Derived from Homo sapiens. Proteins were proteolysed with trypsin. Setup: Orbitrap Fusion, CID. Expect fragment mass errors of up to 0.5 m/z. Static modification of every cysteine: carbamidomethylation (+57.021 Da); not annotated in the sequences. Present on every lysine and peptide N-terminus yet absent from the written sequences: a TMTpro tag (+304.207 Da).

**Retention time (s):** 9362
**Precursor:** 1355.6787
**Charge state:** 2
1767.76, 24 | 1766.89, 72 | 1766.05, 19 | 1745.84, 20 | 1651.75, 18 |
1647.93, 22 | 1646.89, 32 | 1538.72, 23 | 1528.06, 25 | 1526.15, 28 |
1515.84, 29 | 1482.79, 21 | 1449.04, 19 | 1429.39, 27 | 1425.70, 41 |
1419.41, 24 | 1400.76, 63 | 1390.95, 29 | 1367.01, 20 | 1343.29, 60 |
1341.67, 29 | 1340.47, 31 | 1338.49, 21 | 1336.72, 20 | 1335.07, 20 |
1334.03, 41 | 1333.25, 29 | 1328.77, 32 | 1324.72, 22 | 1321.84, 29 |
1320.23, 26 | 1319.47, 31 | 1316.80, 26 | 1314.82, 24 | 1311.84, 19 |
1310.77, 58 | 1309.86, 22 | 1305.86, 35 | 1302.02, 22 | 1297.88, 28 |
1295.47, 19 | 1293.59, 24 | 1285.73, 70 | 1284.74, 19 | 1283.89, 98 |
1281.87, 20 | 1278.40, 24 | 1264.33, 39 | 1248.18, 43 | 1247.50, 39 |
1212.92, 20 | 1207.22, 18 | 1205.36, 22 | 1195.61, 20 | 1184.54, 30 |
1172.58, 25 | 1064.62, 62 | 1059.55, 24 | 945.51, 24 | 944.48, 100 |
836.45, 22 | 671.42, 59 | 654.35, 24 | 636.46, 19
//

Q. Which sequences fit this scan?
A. {"LAFAEEVMDDILDSADQPLTGR": 0.99}

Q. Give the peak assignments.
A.
ion	m/z
y9+	944.48
b13+	1766.89
y12+	1285.73
y13+	1400.76
b7+	1064.62
y6+	671.42
b9+	1310.77
b10+	1425.70
y15+	1646.89
y14+	1515.84
y11+	1172.58
y9+ isotope	945.51
y10+	1059.55
y6-NH3+	654.35
b13+ isotope	1767.76
b11+	1538.72
b5+	836.45
y15+ isotope	1647.93
y16+	1745.84
b8+	1195.61
b9+ isotope	1311.84
b3+	636.46

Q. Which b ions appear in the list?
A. b3, b5, b7, b8, b9, b10, b11 and b13.

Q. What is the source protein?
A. DNA-directed RNA polymerase, mitochondrial (POLRMT, O00411), residues 861 to 882.

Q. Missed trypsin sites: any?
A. There are none.